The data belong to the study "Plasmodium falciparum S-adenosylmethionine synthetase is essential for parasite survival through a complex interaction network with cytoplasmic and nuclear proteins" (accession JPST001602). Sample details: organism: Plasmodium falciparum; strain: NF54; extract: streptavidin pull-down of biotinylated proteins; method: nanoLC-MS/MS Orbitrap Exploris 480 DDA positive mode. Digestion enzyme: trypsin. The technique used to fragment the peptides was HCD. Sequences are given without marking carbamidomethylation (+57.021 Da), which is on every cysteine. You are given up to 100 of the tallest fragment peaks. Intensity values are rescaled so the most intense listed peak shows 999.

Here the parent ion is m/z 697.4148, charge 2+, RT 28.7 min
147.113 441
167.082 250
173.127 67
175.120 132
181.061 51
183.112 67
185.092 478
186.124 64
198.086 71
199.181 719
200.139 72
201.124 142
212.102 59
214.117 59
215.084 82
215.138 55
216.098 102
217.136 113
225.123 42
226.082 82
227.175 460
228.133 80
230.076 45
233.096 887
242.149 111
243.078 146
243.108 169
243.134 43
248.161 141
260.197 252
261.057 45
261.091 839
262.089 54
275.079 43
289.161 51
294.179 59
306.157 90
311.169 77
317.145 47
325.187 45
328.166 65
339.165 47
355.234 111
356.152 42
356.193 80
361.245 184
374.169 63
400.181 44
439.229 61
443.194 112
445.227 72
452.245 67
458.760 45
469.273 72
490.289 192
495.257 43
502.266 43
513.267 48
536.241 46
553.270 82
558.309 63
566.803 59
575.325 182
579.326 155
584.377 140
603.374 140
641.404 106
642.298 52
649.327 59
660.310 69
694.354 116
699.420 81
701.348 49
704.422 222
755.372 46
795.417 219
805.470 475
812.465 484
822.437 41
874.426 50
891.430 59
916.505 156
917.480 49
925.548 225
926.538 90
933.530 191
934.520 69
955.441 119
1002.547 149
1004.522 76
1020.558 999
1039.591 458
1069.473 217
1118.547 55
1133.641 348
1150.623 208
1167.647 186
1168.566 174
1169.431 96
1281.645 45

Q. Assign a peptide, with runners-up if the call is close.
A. ILQNLNGGPNIIK - 0.99

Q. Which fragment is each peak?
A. 147.113 (y1), 260.197 (y2), 584.377 (y5), 641.404 (y6), 812.465 (y8), 925.548 (y9), 1039.591 (y10), 1167.647 (y11), 227.175 (b2), 355.234 (b3), 469.273 (b4), 1150.623 (y11-NH3), 1004.522 (b10-NH3), 199.181 (a2), 212.102 (internal-GGP), 325.187 (internal-PNI), 356.193 (internal-LQN)
Looks chimeric with: EMISQTTLELTK, charge 2, m/z 697.37; its peaks: 248.161 (y2), 261.091 (b2), 361.245 (y3), 490.289 (y4), 603.374 (y5), 704.422 (y6), 805.470 (y7), 933.530 (y8), 1020.558 (y9), 1133.641 (y10)